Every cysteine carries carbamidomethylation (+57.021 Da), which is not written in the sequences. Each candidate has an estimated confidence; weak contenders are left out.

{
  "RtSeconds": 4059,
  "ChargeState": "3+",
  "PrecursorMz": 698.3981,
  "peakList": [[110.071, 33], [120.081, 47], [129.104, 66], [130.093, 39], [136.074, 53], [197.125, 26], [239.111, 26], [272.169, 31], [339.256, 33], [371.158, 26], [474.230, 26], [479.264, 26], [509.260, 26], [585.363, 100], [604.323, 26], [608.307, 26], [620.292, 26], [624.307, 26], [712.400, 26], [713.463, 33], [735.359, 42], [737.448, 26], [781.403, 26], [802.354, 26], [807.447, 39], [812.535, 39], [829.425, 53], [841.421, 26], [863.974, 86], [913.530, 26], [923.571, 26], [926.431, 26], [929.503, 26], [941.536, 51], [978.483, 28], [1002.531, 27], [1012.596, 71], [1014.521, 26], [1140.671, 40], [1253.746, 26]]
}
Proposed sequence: IGPVLDSSALQAEVKPVLEK (fairly confident)
Modifications: none
Molecular formula: C94H161N23O30
Mass error: -2.6 ppm
Cleavages seen: 9 of 19
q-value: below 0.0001
Measured neutral mass: 2092.172 Da
Order not fixed by the main ion series: I1-P3, D6-A9, A12-E13, P16-K20
Explained peaks: y1-H2O = 129.104; y5 = 585.363; y6 = 713.463; y15²⁺ = 807.447; y7 = 812.535; y16²⁺ = 863.974; y17²⁺ = 913.530; y8-H2O = 923.571; y9 = 1012.596; y10 = 1140.671; y11 = 1253.746

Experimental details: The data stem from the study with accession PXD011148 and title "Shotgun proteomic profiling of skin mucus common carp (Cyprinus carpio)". Sample: Cyprinus carpio. The sample: material: skin mucus; treatment: Ichthyophthirius multifiliis exposure by cohabitation; time: 9 days post-exposure; group: exposed 9 days. For digestion, trypsin was used. Measurements were performed with TripleTOF 5600 as the instrument.